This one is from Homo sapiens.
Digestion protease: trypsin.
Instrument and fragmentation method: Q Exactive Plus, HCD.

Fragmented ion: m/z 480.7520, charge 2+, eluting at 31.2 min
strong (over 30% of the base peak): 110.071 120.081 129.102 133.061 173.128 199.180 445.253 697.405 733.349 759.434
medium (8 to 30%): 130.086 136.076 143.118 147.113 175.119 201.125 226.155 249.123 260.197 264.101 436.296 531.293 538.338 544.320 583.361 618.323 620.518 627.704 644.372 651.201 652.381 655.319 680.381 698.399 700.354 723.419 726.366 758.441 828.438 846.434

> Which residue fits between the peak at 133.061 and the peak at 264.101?
With a residue mass of 131.040, methionine (M) matches the gap of 131.040.

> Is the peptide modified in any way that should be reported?
No modifications to list.

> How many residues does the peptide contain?
The peptide is 8 residues long.

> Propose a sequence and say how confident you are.
KPPLFNMN - 0.98

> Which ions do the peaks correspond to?
120.081 = F immonium; 133.061 = y1; 226.155 = b2; 264.101 = y2; 436.296 = b4; 583.361 = b5; 680.381 = b6-NH3; 697.405 = b6; 828.438 = b7

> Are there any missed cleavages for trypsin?
Zero missed sites.

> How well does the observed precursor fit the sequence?
Theoretical m/z = 480.7522, thus error = -0.4 ppm.

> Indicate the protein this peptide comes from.
Serine/threonine-protein kinase TAO1 (TAOK1, Q7L7X3), residues 222 to 229; number of other genes with the same peptide: 2.

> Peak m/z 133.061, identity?
What appears at m/z 133.061 is y1, namely the last residue (N), charge 1+.